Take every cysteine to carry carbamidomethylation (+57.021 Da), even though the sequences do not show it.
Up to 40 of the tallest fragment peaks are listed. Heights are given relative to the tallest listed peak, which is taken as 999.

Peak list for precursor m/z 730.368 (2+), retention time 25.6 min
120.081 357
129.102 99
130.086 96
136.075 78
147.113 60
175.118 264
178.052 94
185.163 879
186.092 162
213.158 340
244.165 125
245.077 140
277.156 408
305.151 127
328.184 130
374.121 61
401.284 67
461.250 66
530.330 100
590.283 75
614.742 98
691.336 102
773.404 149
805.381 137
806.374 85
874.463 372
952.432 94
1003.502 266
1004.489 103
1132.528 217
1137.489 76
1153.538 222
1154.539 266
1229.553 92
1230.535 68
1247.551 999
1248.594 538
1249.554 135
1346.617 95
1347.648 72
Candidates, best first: {"IVN(+0.98)EETNEELIR": "99%"}
Calculated monoisotopic mass: 1458.7202 Da; Share of listed intensity explained: 56%; Cleavages seen: 9 of 11; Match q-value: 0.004; From protein: General stress protein 16U (yceD, P80875); Taxon: Bacillus subtilis; Neutral mass: 1458.721 Da; Residues the ladder does not order: N7-E8
What each peak is: y1 (175.118), y3 (401.284), y4 (530.330), y6 (773.404), y7 (874.463), y8 (1003.502), y9 (1132.528), y10 (1247.551), y11 (1346.617), b2 (213.158), b3 (328.184), y10-H2O (1229.553), y10-NH3 (1230.535), b10-H2O (1154.539), a2 (185.163), internal N(+0.98)E (245.077)

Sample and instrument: Material from Bacillus subtilis was analysed. Recorded for this sample: strain: NCIB3610. Digest: trypsin. Tandem mass spectra were obtained on Q Exactive.